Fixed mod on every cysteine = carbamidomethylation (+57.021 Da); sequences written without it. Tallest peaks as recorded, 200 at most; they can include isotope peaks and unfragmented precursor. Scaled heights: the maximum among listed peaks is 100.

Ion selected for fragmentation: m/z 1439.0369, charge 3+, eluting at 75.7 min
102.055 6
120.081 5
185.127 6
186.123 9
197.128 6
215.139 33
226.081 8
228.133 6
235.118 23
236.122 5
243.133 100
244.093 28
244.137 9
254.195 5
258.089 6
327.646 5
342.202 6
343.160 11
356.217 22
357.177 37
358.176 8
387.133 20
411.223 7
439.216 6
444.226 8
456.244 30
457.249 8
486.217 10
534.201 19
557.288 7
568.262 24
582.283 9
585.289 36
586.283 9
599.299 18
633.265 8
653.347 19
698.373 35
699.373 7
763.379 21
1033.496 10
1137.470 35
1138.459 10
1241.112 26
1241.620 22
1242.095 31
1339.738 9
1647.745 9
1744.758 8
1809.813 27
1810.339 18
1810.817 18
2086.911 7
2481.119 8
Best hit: IEIENVPCEFVQNFDPHYPIILGGLGNSEGNVGYVQMR(+10.01)
Conf.: 90%
Mods: a heavy SILAC label on R38; Molecular formula: C186[13C]6H290N46[15N]4O59S2; Calculated mass: 4314.0753 Da; Precursor error: +3.1 ppm; From protein: Ribosome biogenesis protein BMS1 homolog (BMS1, Q14692); Protein's organism: Homo sapiens; Measured neutral mass: 4314.089 Da; Residues the ladder does not order: I1-E2, E4-N5, P7-D15, P16-L22, G23-E29, G30-V32, G33-V35, Q36-M37
Fragment ions: 185.127: y1, 444.226: y3, 763.379: y6, 1033.496: y9, 1647.745: y16, 1241.112: y23^2+, 243.133: b2, 356.217: b3, 599.299: b5, 698.373: b6, 582.283: b5-NH3, 215.139: a2, 228.133: int LGG, 343.160: int ENV, 357.177: int IEN, 387.133: int PCE, 456.244: int IENV, 486.217: int EIEN, 534.201: int PCEF, 633.265: int PCEFV, 102.055: immonium E, 120.081: immonium F, 244.137: b2 isotope, 457.249: int IENV isotope, 699.373: b6 isotope, 1241.620: y23^2+ isotope

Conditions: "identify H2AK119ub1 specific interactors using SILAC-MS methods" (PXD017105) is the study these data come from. Derived from Homo sapiens. Conditions of this sample: strain: HEK293T; material: nuclear extract pull-down; extract: mononucleosome pull-down, in-gel digest; bait: H2AK119ub1 mononucleosome and unmodified H2A mononucleosome mixed. The peptides result from digestion with trypsin. The instrument in this experiment was Q Exactive; ions were fragmented by HCD.